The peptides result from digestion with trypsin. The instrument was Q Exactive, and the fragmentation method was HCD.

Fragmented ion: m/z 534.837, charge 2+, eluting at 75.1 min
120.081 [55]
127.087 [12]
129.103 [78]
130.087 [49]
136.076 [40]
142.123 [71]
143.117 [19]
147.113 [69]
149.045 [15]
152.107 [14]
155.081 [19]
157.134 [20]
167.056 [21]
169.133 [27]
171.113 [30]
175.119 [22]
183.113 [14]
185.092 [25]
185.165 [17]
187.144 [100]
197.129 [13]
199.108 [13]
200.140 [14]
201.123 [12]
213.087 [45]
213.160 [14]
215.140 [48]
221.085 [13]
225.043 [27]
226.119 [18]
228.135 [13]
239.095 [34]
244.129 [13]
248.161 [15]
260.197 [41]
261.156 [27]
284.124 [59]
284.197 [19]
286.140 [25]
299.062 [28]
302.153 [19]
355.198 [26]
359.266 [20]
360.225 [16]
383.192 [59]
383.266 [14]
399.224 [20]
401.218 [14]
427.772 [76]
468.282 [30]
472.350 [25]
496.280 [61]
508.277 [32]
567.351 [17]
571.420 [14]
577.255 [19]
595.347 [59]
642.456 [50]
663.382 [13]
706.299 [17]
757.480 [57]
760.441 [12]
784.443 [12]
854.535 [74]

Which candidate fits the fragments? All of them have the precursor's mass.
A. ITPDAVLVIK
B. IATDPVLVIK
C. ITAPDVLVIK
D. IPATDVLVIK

A, which is ITPDAVLVIK. The b and y ion matches total 10 for A, 5 for B, 8 for C and 5 for D.

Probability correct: 99%
Fragment ions: 129.103 -> y(1)-H2O, 130.087 -> y(1)-NH3, 147.113 -> y(1), 187.144 -> a(2), 197.129 -> b(2)-H2O, 215.140 -> b(2), 260.197 -> y(2), 284.124 -> internal PDA, 284.197 -> a(3), 286.140 -> internal DAV, 359.266 -> y(3), 383.192 -> internal PDAV, 383.266 -> internal AVLV, 399.224 -> internal DAVL, 427.772 -> y(8)++, 472.350 -> y(4), 496.280 -> internal PDAVL, 571.420 -> y(5), 595.347 -> internal PDAVLV, 642.456 -> y(6), 757.480 -> y(7), 854.535 -> y(8)